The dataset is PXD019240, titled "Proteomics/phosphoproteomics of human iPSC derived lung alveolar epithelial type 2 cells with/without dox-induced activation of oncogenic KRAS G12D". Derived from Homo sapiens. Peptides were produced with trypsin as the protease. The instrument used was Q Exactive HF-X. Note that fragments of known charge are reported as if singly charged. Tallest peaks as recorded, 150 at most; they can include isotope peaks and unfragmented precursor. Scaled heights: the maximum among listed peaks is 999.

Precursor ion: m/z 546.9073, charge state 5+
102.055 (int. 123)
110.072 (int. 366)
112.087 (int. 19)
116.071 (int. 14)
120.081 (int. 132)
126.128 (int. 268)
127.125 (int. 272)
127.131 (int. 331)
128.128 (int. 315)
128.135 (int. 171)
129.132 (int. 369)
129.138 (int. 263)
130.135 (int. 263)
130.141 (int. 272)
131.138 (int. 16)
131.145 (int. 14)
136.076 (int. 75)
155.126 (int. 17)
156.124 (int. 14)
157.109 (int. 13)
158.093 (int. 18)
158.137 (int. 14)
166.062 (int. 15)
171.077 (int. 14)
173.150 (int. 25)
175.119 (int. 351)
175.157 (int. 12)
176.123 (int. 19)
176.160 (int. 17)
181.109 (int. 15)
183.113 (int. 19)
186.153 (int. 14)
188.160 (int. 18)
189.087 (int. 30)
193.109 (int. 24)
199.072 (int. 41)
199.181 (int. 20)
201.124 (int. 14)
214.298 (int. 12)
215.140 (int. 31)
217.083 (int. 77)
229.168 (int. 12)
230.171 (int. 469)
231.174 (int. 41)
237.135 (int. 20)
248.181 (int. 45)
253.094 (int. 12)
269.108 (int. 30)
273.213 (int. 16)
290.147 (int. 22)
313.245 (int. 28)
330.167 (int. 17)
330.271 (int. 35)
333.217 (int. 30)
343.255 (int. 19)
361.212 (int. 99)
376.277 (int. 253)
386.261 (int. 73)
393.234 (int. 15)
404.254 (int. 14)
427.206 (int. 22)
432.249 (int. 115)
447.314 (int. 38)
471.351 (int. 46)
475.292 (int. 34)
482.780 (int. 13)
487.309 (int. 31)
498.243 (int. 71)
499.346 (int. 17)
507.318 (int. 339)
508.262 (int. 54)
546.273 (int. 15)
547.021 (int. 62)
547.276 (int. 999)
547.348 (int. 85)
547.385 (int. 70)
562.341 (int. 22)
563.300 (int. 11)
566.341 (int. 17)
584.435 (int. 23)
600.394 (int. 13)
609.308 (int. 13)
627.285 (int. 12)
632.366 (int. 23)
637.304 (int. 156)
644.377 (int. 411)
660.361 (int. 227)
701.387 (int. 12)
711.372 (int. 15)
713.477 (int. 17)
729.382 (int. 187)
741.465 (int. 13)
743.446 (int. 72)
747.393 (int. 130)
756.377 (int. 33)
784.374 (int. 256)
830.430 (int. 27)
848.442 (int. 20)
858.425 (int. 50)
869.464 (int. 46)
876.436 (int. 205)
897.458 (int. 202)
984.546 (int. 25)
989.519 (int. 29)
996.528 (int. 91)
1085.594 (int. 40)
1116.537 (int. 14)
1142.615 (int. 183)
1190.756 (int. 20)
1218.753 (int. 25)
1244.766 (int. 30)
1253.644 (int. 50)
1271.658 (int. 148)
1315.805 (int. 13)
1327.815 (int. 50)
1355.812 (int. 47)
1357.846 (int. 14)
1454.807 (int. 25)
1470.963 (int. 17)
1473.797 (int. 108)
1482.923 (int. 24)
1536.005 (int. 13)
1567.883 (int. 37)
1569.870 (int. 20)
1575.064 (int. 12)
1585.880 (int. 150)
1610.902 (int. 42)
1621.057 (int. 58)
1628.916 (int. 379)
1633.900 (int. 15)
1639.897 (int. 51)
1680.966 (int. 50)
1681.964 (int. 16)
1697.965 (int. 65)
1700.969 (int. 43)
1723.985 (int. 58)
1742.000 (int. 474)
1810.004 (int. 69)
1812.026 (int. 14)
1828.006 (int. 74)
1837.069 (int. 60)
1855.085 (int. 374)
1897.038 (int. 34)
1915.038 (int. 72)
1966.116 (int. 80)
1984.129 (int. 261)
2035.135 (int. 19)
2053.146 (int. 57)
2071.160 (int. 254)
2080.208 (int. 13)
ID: (+229.16)-MADLSELLK(+229.16)EGTK(+229.16)EAHDR (prob. 99%)
Chemical formula: C109[13C]12H203N28[15N]3O37S
Error: +0.4 ppm
Explained intensity: 60%
Cleavages seen: 16 of 17
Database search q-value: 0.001
From protein: Heme oxygenase 2 (HMOX2, P30519)
Protein positions: 30-47
Species: Homo sapiens
Precursor neutral mass: 2729.500 Da
Labelled peaks:
175.12	y1+
290.15	y2+
427.21	y3+
498.24	y4+
627.29	y5+
984.55	y6+
1085.59	y7+
1142.62	y8+
1271.66	y9+
1628.92	y10+
1742.00	y11+
1855.09	y12+
1984.13	y13+
2071.16	y14+
361.21	b1+
432.25	b2+
660.36	b4+
747.39	b5+
876.44	b6+
989.52	b7+
157.11	y1-H2O+
158.09	y1-NH3+
563.30	y8-NH3++
1253.64	y9-H2O+
1610.90	y10-H2O+
1723.99	y11-H2O+
1837.07	y12-H2O+
1966.12	y13-H2O+
2053.15	y14-H2O+
729.38	b5-H2O+
858.43	b6-H2O+
333.22	a1+
404.25	a2+
632.37	a4+
848.44	a6+
183.11	internal-LS-H2O
189.09	internal-SE-CO
199.07	internal-SE-H2O
201.12	internal-LS
217.08	internal-SE
253.09	internal-HD
330.17	internal-LSE
471.35	internal-LK(+229.16)
487.31	internal-K(+229.16)E
584.44	internal-LLK(+229.16)
600.39	internal-LK(+229.16)E
713.48	internal-ELLK(+229.16)
102.06	Imm-E
110.07	Imm-H
112.09	Imm-R-NH3
230.17	intact tag
126.13	tag reporter
127.13	tag reporter
127.13	tag reporter
128.13	tag reporter
128.14	tag reporter
129.13	tag reporter
129.14	tag reporter
130.14	tag reporter
130.14	tag reporter
131.14	tag reporter
131.15	tag reporter
176.12	y1+ 13C
231.17	intact tag 13C